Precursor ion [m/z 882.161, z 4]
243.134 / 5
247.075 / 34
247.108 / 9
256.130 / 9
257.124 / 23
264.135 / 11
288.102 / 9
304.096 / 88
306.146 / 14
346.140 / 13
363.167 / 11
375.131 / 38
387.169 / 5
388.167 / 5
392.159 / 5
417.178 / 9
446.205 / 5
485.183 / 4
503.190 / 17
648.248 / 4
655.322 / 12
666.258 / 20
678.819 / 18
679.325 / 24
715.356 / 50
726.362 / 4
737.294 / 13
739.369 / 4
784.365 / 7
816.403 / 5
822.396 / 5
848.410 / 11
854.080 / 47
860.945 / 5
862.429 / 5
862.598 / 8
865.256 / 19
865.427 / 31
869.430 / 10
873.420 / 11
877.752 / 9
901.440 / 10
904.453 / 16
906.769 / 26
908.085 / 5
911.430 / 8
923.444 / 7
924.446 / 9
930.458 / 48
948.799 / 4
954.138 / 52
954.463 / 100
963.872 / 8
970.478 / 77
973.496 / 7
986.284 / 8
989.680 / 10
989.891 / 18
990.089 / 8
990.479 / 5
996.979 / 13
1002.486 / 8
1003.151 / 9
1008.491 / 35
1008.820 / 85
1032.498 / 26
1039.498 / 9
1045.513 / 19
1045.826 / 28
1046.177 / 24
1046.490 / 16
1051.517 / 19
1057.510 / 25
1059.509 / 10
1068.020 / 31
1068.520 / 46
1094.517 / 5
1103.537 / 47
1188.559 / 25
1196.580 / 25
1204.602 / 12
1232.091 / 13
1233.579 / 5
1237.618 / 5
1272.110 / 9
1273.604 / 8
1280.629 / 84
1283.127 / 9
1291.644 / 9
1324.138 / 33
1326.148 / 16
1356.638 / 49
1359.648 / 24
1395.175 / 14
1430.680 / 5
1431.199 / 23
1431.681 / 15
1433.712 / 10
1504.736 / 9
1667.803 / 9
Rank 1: DMGAQYAAASPAWAAAQQRSHPAMSPGTPGPTMGR (confidence 99%)
Calculated mass: 3524.6136 Da | Bond coverage: 22 of 34 | Organism: Homo sapiens | Observed mass: 3524.615 Da | Order taken from the database: D1-M2, Q17-H21, P22-A23, P29-R35
Peak assignments: 247.075: b2, 256.130: int. ASP, 257.124: int. QQ, 304.096: b3, 306.146: int. YAA, 363.167: int. AQY, 375.131: b4, 387.169: int. PAMS, 388.167: int. MGAQ, 485.183: b5-H2O, 503.190: b5, 648.248: b6-H2O, 666.258: b6, 678.819: y14 2+, 679.325: y14 2+ 13C, 715.356: y7, 737.294: b7, 816.403: y8, 854.080: y25 3+, 873.420: y9, 906.769: y27 3+, 924.446: y18-NH3 2+, 930.458: y28 3+, 954.138: y29 3+, 970.478: y10, 996.979: y19 2+, 1008.491: y30 3+, 1008.820: y30 3+ 13C, 1032.498: y20 2+, 1039.498: y11-H2O, 1057.510: y11, 1059.509: y21-NH3 2+, 1068.020: y21 2+, 1068.520: y21 2+ 13C, 1094.517: y22-H2O 2+, 1103.537: y22 2+, 1188.559: y12, 1196.580: y23 2+, 1232.091: y24 2+, 1272.110: y25-NH3 2+, 1280.629: y25 2+, 1324.138: y26 2+, 1356.638: y14, 1359.648: y27 2+, 1395.175: y28 2+, 1430.680: y29 2+

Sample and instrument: The sample originates from Homo sapiens. The sample: strain: U2OS; treatment: untreated; time: 0 h; extract: His10-SUMO-2 conjugate purification (denaturing). Peptides were produced with trypsin as the protease. Fragmentation | HCD.